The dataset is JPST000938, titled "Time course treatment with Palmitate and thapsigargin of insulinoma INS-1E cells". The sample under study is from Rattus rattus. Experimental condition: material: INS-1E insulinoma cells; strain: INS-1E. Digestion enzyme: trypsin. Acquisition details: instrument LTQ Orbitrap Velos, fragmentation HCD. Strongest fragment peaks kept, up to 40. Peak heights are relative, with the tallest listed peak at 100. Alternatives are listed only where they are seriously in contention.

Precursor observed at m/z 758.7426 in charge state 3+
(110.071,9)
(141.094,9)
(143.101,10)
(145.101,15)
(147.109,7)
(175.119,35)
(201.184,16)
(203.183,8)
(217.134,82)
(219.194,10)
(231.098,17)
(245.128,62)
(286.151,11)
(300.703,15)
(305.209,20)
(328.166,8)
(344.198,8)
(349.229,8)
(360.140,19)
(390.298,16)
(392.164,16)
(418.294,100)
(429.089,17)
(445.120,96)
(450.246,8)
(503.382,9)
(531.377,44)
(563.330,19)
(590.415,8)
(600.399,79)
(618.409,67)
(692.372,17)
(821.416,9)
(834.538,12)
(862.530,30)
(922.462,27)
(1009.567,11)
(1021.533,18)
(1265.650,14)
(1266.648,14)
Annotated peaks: y1+ +R (175.119); y3+ +FQ (450.246); y4+ +L (563.330); y5+ +E (692.372); y6+ +E (821.416); y7+ +T (922.462); y8+ +V (1021.533); y10+ +PF (1265.650); b1+ +[iTRAQ8plex]-L (418.294); b2+ +L (531.377); b3+ +S (618.409); b5+ +PF (862.530); b6+ +M[Oxidation] (1009.567); y2-NH3+ (286.151); b3-H2O+ (600.399); a1+ (390.298); a2+ (503.382); a3+ (590.415); a5+ (834.538); int PF-CO (217.134); int TE (231.098); int PF (245.128); int PFV (344.198); int TEE (360.140); int PFM[Oxidation] (392.164); intact tag (305.209); y10+ isotope (1266.648)
Ranked matches:
1. [iTRAQ8plex]-LLSPFM[Oxidation]PFVTEELFQR | 99%
Modified residues: an iTRAQ 8-plex tag on the N-terminus and oxidation on M6
Chemical formula: C100[13C]7H164N23[15N]O28S
Calculated monoisotopic mass: 2273.2073 Da
Bond coverage: 12 of 15
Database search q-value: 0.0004
Neutral mass: 2273.206 Da
Order not shown by the fragments: P4-F5, P7-F8, F14-Q15